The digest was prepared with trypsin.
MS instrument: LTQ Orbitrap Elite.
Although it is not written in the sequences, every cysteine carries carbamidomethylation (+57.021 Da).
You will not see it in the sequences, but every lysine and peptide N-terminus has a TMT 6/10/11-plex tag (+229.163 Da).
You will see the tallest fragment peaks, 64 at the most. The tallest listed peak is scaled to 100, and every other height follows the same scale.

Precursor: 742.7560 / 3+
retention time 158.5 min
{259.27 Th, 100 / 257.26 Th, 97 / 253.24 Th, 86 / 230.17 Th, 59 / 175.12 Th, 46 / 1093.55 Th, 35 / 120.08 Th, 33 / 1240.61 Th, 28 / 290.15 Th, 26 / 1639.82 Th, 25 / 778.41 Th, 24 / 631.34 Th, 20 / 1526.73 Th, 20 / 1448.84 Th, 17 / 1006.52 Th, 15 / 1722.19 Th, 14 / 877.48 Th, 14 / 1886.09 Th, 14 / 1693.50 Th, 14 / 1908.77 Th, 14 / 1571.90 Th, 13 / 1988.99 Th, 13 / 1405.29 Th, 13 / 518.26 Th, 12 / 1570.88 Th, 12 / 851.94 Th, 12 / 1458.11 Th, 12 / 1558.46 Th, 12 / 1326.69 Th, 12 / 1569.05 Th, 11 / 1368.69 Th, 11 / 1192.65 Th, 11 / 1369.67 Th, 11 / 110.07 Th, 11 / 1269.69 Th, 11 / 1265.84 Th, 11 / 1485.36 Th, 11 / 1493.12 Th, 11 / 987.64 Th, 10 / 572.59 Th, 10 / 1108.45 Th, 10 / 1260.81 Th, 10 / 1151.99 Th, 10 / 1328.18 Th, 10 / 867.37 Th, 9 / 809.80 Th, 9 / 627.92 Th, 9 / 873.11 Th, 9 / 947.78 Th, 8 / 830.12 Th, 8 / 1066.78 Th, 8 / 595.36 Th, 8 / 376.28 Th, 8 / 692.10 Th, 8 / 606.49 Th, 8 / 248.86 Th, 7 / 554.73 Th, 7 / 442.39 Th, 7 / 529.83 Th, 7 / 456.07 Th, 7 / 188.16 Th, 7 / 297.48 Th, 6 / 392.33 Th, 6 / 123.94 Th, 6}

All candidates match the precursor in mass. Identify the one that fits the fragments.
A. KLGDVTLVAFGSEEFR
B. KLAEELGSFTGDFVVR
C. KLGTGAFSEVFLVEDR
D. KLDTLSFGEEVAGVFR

KLGTGAFSEVFLVEDR, choice C. Count of matched b and y ions: 3 for A, 4 for B, 13 for C and 3 for D.

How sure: secure
Fragment ions: 175.12: y(1); 290.15: y(2); 518.26: y(4); 631.34: y(5); 778.41: y(6); 877.48: y(7); 1006.52: y(8); 1093.55: y(9); 1240.61: y(10); 1368.69: y(12); 1526.73: y(14); 1639.82: y(15); 1448.84: b(10); 120.08: imm(F); 230.17: whole tag